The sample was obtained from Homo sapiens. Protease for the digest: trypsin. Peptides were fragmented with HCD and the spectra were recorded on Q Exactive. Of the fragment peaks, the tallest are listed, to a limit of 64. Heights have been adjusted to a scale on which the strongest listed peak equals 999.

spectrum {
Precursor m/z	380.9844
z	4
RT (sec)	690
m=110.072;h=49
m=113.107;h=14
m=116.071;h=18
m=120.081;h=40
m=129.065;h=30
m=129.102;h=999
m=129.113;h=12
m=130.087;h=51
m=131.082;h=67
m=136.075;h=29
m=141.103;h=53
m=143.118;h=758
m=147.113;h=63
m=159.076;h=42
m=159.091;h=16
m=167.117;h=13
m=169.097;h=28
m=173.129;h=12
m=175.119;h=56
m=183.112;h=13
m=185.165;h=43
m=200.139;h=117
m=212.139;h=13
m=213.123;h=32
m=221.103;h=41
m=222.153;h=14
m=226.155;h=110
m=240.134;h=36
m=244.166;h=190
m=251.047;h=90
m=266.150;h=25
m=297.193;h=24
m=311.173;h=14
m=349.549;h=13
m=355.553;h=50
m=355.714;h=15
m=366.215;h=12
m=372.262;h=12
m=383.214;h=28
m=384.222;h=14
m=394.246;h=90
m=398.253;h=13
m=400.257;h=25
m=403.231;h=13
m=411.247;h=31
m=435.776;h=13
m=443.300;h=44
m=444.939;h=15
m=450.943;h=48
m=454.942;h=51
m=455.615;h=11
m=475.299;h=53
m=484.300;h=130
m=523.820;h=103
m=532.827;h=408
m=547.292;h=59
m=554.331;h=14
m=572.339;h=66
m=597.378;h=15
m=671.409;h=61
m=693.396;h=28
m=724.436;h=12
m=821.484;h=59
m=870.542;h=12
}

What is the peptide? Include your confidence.
  (cam)-LSAKPPAKVEAKPK (strong, 85%)
  something else (very weak, 15%)

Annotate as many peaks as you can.
- y1-H2O, 129.102
- y1-NH3, 130.087
- int SA-CO, 131.082
- int PA-CO, 141.103
- a1, 143.118
- y1, 147.113
- int SA, 159.076
- int PA, 169.097
- int AK, 200.139
- y4^2, 222.153
- y2-H2O, 226.155
- b2-H2O, 240.134
- y2, 244.166
- int PPA, 266.150
- int AKP, 297.193
- b3-H2O, 311.173
- y10^3, 355.553
- y3, 372.262
- int SAKP, 384.222
- int AKPP, 394.246
- y11^3, 398.253
- y7^2, 400.257
- y8^2, 435.776
- y4, 443.300
- y13^3, 450.943
- b9^2, 475.299
- y9^2, 484.300
- y10-H2O^2, 523.820
- y10^2, 532.827
- b5, 554.331
- y5, 572.339
- y6, 671.409
- y8, 870.542

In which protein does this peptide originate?
Non-histone chromosomal protein HMG-14 (HMGN1, P05114), residues 24 to 37.

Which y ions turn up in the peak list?
y1, y2, y3, y4, y5, y6, y7, y8, y9, y10, y11 and y13.

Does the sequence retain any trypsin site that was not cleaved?
Total missed: 1 (after K8).

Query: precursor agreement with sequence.
The calculated m/z comes out at 380.9844, for an error of -0.1 ppm.